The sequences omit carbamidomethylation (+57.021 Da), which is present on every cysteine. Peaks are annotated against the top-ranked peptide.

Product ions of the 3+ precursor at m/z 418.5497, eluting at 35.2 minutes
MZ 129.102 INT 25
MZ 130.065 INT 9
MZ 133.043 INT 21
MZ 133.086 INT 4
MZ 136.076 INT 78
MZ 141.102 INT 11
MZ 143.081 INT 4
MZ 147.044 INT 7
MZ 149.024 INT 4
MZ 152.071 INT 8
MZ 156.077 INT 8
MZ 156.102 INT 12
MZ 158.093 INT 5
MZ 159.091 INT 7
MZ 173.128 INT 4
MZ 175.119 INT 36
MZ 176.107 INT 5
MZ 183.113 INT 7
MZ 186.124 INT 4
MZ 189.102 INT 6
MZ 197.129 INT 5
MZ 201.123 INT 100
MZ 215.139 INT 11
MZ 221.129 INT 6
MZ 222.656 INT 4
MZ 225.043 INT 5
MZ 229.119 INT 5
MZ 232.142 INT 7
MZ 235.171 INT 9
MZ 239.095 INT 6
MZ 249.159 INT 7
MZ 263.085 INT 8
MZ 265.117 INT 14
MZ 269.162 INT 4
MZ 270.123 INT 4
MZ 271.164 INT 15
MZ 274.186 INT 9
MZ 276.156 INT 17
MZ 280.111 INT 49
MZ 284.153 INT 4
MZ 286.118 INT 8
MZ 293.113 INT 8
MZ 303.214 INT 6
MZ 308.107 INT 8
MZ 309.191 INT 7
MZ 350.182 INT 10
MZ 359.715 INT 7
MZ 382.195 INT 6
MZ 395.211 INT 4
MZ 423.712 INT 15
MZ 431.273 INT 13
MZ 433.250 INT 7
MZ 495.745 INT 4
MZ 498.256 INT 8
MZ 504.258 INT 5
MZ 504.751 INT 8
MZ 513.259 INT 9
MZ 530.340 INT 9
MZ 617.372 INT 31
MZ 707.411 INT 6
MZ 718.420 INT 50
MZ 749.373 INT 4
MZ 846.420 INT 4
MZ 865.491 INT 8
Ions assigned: y1 at 175.119, y2 at 303.214, y3 at 431.273, y4 at 530.340, y5 at 617.372, y5++ at 309.191, y6 at 718.420, y6++ at 359.715, y7 at 865.491, y7++ at 433.250, y8++ at 513.259, b2 at 229.119, y1-NH3 at 158.093, y8-H2O++ at 504.258, y8-NH3++ at 504.751, a2 at 201.123, immonium C(cam) at 133.043
Assignment: DICFTSVQKR
Estimated confidence: 0.99
Alternatives: -
PTMs: only the fixed ones; Calculated mass: 1252.6234 Da; Mass error: +3.1 ppm; Explained intensity: 41%; Source protein: Phosphoglycerate mutase 1 (PGAM1, P18669); Location: 53-62; Taxon: Homo sapiens; Measured neutral mass: 1252.627 Da

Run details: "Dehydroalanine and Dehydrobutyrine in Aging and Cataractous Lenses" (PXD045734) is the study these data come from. Organism: Homo sapiens. The sample: material: lens fiber cells; extract: urea-insoluble fraction; lens region: outer nucleus. Protein digestion was performed with trypsin. Which instrument and fragmentation? Q Exactive and HCD.